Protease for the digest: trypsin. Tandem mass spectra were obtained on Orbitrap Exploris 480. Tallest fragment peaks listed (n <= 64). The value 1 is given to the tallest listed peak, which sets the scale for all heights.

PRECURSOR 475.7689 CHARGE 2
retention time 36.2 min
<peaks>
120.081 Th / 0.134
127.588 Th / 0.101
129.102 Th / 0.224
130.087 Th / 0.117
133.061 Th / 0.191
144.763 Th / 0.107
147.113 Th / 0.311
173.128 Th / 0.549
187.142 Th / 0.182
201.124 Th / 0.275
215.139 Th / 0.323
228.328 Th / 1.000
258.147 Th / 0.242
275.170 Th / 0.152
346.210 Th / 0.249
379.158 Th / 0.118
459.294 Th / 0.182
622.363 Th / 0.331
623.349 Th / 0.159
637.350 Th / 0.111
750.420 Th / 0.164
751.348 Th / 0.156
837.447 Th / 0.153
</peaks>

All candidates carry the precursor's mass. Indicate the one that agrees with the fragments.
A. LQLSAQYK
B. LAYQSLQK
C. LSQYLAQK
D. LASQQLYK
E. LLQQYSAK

Answer: C, LSQYLAQK. Ion matches (b and y): 2 for A, 3 for B, 8 for C, 2 for D and 2 for E.

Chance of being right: 99%
Fragment ions: {"y1-H2O": 129.102, "y1-NH3": 130.087, "y1": 147.113, "a2": 173.128, "b2": 201.124, "y2-NH3": 258.147, "y2": 275.170, "y3": 346.210, "y4": 459.294, "y5": 622.363, "y6": 750.420, "y7": 837.447}